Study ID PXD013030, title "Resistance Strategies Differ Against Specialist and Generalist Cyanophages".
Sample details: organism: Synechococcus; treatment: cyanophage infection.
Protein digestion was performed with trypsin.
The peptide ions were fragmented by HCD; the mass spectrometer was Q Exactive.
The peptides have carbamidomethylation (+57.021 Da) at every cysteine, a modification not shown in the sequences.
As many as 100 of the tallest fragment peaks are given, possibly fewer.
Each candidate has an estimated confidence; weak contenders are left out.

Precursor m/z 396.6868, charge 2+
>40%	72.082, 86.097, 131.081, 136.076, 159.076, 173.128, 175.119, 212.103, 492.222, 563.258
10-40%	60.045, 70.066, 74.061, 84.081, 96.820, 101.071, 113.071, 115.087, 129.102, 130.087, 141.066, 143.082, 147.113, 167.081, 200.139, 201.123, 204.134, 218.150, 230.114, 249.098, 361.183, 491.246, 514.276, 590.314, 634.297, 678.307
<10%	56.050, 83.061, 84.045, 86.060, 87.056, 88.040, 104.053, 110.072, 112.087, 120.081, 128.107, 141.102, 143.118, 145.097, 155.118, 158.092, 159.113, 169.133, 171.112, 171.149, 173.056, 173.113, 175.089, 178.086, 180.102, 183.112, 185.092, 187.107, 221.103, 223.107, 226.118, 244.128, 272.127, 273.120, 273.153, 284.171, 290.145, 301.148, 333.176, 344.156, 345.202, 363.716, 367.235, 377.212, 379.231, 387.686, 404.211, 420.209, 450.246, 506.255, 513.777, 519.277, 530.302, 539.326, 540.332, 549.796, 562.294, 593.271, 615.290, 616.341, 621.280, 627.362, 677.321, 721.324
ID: ASAAMADR
Chance of being right: 99%
Modifications: none; Formula: C30H53N11O12S; Precursor mass error: -0.7 ppm; Cleavages seen: 7 of 7
Fragment assignments:
| m/z | ion |
|---|---|
| 131.081 | a(2) |
| 159.076 | b(2) |
| 175.119 | y(1) |
| 492.222 | y(4) |
| 563.258 | y(5) |
| 212.103 | b(3)-H2O |
| 634.297 | y(6) |
| 361.183 | y(3) |
| 230.114 | b(3) |
| 60.045 | imm. S |
| 141.066 | b(2)-H2O |
| 104.053 | imm. M |
| 721.324 | y(7) |
| 88.040 | imm. D |
| 158.092 | y(1)-NH3 |
| 387.686 | parent-H2O^2 |
| 290.145 | y(2) |
| 301.148 | b(4) |
| 344.156 | y(3)-NH3 |
| 273.153 | a(4) |
| 112.087 | imm. R-NH3 |
| 273.120 | y(2)-NH3 |
Likely interfering peptide: TVVSADAK (2+, m/z 395.72): y(1) 147.113, b(2) 201.123, y(2) 218.150, y(3) 333.176, y(4) 404.211, y(5) 491.246, y(6) 590.314